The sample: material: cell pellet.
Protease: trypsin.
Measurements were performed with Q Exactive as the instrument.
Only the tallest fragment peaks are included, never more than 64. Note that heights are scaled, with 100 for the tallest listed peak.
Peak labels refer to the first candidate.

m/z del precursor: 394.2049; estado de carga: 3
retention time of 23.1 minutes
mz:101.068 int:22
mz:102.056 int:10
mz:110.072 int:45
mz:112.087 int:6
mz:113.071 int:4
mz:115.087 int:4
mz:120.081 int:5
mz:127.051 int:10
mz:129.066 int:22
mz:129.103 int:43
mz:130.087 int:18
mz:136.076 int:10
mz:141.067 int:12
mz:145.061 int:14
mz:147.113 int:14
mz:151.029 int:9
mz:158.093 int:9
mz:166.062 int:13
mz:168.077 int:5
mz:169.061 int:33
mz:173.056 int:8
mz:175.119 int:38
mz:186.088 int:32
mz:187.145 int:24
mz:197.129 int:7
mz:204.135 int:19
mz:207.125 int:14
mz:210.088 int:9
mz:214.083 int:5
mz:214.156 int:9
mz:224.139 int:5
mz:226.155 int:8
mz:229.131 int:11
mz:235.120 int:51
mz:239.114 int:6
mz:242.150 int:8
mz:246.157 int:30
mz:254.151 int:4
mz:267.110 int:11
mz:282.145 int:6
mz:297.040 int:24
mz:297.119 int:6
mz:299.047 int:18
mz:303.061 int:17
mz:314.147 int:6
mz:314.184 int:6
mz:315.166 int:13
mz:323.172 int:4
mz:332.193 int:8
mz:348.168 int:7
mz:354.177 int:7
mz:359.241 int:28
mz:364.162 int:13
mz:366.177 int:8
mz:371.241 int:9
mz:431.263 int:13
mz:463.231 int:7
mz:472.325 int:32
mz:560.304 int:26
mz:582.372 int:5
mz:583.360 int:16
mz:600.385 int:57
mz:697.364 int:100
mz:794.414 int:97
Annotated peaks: 147.113 y1; 204.135 y2; 332.193 y3; 431.263 y4; 560.304 y5; 697.364 y6; 794.414 y7; 173.056 b2; 129.103 y1-H2O; 130.087 y1-NH3; 314.184 y3-H2O; 315.166 y3-NH3; 145.061 a2; 348.168 internal HEV-H2O; 364.162 internal PHE; 366.177 internal HEV; 463.231 internal PHEV; 102.056 Imm-E; 110.072 Imm-H
Leading candidate: DGTIPHEVQGK, 99%
Modifications: none
Formula: C50H81N15O18
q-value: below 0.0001
Likely co-fragmented peptide: GQQLIAR [z=2] - 175.119 y1; 186.088 b2; 246.157 y2; 314.147 b3; 359.241 y3; 472.325 y4; 600.385 y5